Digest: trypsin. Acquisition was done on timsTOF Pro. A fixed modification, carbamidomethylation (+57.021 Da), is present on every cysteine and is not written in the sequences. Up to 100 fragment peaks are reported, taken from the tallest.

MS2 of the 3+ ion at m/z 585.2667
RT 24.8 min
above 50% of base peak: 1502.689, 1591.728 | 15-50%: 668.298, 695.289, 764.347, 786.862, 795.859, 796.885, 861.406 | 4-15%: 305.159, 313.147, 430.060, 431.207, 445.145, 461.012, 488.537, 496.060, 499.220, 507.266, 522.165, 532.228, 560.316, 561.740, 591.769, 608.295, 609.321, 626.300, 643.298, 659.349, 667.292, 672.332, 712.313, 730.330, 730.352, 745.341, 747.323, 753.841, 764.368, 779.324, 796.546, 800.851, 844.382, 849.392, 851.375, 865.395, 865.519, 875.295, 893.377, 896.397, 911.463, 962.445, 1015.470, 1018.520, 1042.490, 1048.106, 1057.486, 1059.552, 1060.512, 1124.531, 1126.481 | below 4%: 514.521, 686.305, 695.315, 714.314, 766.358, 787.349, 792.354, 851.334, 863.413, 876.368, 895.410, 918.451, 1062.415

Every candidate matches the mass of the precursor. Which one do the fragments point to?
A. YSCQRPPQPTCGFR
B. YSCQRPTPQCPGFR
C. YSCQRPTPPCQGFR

C

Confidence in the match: 0.99
Ions assigned: 795.86 y13 2+; 764.35 y6; 786.86 y13-H2O 2+; 695.29 b5; 861.41 y7; 608.30 y10 2+; 667.29 y5; 865.40 a7; 893.38 b7; 431.21 y7 2+; 672.33 y11 2+; 1042.49 y9-NH3; 507.27 y4; 522.17 b4-NH3; 305.16 y2-NH3; 962.45 y8; 532.23 internal SCQR; 844.38 y7-NH3; 747.32 y6-NH3; 787.35 y13-NH3 2+; 876.37 b7-NH3; 792.35 b6